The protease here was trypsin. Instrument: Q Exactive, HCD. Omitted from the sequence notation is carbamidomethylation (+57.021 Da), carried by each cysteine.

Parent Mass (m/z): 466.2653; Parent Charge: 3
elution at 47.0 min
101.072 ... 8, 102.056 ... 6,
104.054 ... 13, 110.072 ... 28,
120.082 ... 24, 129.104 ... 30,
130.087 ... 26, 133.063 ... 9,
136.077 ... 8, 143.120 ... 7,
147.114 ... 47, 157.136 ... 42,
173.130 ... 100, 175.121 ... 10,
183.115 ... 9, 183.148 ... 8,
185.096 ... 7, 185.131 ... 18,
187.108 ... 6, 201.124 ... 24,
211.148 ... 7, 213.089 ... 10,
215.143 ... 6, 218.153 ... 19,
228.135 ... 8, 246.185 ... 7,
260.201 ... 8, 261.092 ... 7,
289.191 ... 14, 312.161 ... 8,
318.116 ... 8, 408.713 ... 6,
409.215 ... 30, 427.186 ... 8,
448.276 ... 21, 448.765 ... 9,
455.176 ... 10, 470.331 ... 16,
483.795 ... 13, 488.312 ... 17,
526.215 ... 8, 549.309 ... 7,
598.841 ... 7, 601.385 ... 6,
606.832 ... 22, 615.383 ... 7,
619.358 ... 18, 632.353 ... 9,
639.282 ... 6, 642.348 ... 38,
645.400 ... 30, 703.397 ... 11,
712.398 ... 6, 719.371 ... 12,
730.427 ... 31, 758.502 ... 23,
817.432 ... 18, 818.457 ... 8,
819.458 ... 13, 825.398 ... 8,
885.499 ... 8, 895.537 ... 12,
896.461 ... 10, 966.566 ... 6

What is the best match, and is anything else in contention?
LADMAHISGLVAAK, very strong

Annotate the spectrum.
147.114 [y_1], 157.136 [a_2], 642.348 [y_13^2], 129.104 [y_1-18], 645.400 [y_7], 110.072 [imm. H], 130.087 [y_1-17], 201.124 [y_2-17], 606.832 [y_12^2], 448.276 [y_9^2], 218.153 [y_2], 185.131 [b_2], 289.191 [y_3], 104.054 [imm. M], 483.795 [y_10^2], 895.537 [y_9], 455.176 [int. DMAH], 318.116 [int. ADM], 549.309 [y_11^2]

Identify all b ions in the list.
b2.

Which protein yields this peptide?
Serine hydroxymethyltransferase, mitochondrial (SHMT2, P34897), residues 249 to 262.

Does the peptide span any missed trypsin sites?
It has none.